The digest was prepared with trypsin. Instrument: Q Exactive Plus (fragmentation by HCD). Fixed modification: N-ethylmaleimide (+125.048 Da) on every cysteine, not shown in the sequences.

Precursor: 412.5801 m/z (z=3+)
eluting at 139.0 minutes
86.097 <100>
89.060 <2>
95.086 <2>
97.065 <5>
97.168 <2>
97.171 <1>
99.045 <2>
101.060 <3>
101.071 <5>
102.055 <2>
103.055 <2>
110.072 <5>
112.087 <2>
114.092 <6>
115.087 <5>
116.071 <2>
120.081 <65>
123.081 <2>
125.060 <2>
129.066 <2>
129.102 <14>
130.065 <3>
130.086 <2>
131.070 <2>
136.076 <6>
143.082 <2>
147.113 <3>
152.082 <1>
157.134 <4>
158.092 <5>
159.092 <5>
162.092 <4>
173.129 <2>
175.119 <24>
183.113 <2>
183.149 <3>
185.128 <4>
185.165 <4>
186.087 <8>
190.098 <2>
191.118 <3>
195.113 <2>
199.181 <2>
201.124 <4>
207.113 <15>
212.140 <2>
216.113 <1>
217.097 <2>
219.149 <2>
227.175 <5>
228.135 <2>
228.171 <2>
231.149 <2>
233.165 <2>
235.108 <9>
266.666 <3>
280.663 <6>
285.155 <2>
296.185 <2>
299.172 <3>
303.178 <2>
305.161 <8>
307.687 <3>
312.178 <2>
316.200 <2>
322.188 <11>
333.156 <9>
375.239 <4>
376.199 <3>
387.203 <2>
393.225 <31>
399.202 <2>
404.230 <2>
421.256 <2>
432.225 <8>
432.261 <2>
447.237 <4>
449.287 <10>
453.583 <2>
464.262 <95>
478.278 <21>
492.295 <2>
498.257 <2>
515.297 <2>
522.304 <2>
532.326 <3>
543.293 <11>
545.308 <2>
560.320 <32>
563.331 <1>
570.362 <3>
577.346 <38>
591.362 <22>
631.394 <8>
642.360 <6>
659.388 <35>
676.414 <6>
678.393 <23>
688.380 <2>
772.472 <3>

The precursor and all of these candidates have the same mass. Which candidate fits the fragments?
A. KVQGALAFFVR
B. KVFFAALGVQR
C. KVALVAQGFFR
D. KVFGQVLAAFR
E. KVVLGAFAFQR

(D)

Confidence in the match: 0.99
Labelled peaks:
86.097 → imm(L/I)
464.262 → y(4)
120.081 → imm(F)
577.346 → y(5)
659.388 → b(6)
560.320 → b(5)
393.225 → y(3)
175.119 → y(1)
543.293 → b(5)-NH3
322.188 → y(2)
333.156 → int(FGQ)
305.161 → y(2)-NH3
631.394 → a(6)
186.087 → int(GQ)
432.225 → int(VFGQ)
642.360 → b(6)-NH3
676.414 → y(6)
280.663 → b(5)++
101.071 → imm(Q)
158.092 → y(1)-NH3
115.087 → int(AA-CO)
185.128 → int(LA)
157.134 → int(LA-CO)
447.237 → y(4)-NH3
375.239 → b(3)
532.326 → a(5)
772.472 → b(7)
376.199 → y(3)-NH3
143.082 → int(AA)
432.261 → b(4)
285.155 → int(GQV)
112.087 → imm(R-NH3)
522.304 → b(10)-H2O++
228.135 → int(QV)
228.171 → b(2)